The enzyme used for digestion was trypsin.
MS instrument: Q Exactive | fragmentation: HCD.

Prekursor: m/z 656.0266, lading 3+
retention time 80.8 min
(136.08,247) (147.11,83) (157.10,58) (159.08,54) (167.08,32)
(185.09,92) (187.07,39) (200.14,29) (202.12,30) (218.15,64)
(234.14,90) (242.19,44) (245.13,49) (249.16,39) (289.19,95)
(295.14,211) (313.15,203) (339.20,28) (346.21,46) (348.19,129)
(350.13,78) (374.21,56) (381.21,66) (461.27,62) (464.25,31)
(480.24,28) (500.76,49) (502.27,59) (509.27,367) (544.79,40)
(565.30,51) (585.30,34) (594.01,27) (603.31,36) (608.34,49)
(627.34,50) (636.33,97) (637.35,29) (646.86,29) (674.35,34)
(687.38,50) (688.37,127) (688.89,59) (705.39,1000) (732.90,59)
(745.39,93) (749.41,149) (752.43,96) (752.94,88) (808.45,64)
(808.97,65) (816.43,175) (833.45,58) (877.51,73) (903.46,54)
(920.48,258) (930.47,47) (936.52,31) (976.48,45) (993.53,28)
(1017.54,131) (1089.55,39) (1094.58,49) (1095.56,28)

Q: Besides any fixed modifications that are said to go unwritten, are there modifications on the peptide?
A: The answer is no.

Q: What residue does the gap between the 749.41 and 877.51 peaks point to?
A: The peaks are 128.10 apart, matching lysine (K) with residue mass 128.09.

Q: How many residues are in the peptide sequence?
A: Its length is 18 residues.

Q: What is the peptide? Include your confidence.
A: DAYLKAANELKLATGPYK
Reliability: 0.99

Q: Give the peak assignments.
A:
imm Y	136.08
y1	147.11
a2	159.08
b2	187.07
b3	350.13
y4	464.25
y11-H2O 2+	608.34
y6	636.33
y13 2+	688.37
y7	749.41
y14 2+	752.43
y15 2+	808.97
y8	877.51
b9	976.48
b10	1089.55

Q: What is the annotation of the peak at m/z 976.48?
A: It is b9 at m/z 976.48: the first 9 residues (DAYLKAANE), charge 1+.